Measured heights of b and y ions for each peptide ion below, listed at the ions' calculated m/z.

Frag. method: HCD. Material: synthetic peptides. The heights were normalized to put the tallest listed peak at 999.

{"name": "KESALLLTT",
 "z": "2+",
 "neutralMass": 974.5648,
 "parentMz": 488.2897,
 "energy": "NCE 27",
 "mz": [755.466, 642.382, 221.113, 120.066, 856.514, 428.761, 529.298, 378.237, 334.197, 258.145, 321.695, 416.214, 447.281],
 "relInt": [999, 689, 569, 390, 300, 190, 180, 70, 40, 20, 20, 20, 20],
 "ann": ["b7", "b6", "y2", "y1", "b8", "b8(2+)", "b5", "b7(2+)", "y3", "b2", "b6(2+)", "b4", "y4"]}

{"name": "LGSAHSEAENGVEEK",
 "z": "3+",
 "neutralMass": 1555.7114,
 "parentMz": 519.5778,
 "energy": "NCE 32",
 "mz": [722.321, 675.331, 614.776, 561.288, 693.810, 1091.485, 276.155, 405.198, 171.113, 258.145, 753.353, 875.411, 147.113, 804.373, 882.395, 1004.453, 504.266, 650.294, 682.315, 641.289, 466.241, 527.233, 1053.460, 341.661, 377.180, 441.701, 705.810, 233.624, 338.169, 498.723, 553.273, 1228.544],
 "relInt": [999, 280, 260, 250, 190, 190, 170, 160, 130, 120, 120, 110, 90, 80, 80, 70, 60, 60, 60, 50, 40, 30, 30, 20, 20, 20, 20, 10, 10, 10, 10, 10],
 "ann": ["y14(2+)", "y6", "y11(2+)", "y5", "y13(2+)", "y10", "y2", "y3", "b2", "b3", "b8", "y8", "y1", "y7", "b9", "y9", "y4", "y12(2+)", "b7", "b13(2+)", "b5", "b11(2+)", "b11", "b7(2+)", "b8(2+)", "b9(2+)", "b14(2+)", "b5(2+)", "y6(2+)", "b10(2+)", "b6", "y11"]}

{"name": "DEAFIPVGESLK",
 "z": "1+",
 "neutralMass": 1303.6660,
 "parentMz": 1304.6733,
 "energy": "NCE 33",
 "mz": [729.414, 316.114, 463.182, 533.293, 245.077, 347.229, 842.498, 576.266, 476.271, 632.361, 989.567, 147.113, 1060.604, 673.319, 1189.646],
 "relInt": [999, 420, 270, 220, 100, 80, 70, 40, 30, 30, 30, 20, 20, 10, 10],
 "ann": ["y7", "b3", "b4", "y5", "b2", "y3", "y8", "b5", "y4", "y6", "y9", "y1", "y10", "b6", "y11"]}

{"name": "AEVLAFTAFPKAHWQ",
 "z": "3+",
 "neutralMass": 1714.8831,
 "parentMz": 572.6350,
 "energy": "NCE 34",
 "mz": [201.087, 766.399, 300.155, 913.468, 1085.553, 652.333, 616.814, 984.505, 470.215, 543.280, 333.156, 708.875, 541.252, 1232.621, 147.076, 383.703, 1303.658, 413.239, 457.238, 669.347, 492.756, 758.409],
 "relInt": [999, 490, 250, 190, 170, 160, 130, 130, 100, 100, 90, 80, 60, 60, 50, 50, 50, 30, 30, 30, 20, 20],
 "ann": ["b2", "y6", "b3", "y7", "y9", "y11(2+)", "y10(2+)", "y8", "y3", "y9(2+)", "y2", "y12(2+)", "y4", "y10", "y1", "y6(2+)", "y11", "b4", "y7(2+)", "y5", "y8(2+)", "y13(2+)"]}